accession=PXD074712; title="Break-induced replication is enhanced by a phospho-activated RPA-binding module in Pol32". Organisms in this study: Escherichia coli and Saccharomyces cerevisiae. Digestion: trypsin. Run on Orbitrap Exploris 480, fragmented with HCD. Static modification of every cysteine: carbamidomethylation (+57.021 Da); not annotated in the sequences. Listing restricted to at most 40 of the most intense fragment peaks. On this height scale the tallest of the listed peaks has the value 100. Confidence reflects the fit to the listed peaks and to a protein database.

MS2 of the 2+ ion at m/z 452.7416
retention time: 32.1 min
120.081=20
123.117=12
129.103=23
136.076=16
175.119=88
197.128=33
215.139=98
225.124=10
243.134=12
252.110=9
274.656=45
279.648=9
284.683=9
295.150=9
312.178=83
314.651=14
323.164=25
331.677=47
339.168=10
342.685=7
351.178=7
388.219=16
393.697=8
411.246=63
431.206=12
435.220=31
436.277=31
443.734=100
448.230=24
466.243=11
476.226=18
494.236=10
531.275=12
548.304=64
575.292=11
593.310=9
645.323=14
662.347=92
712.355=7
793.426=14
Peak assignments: y1 175.12, y2 312.18, y3 411.25, y4 548.30, y4++ 274.66, y5 662.35, y5++ 331.68, y6++ 388.22, b2 243.13, b4 494.24, b5 593.31, y2-NH3 295.15, y4-NH3 531.28, y5-NH3 645.32, y5-NH3++ 323.16, b2-H2O 225.12, b3-H2O 339.17, b4-H2O 476.23, b5-H2O 575.29, b6-H2O 712.36, a2 215.14, a4 466.24, parent-H2O++ 443.73, int NH 252.11, int NHV 351.18
Best hit: EINHVHR
Conf.: secure
PTMs: none
Molecular formula: C38H61N15O11
Calculated mass: 903.4675 Da
Intensity explained: 77%
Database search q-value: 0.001
Organism: Escherichia coli
Cleavage: one end was not made by the enzyme
Order not shown by the fragments: none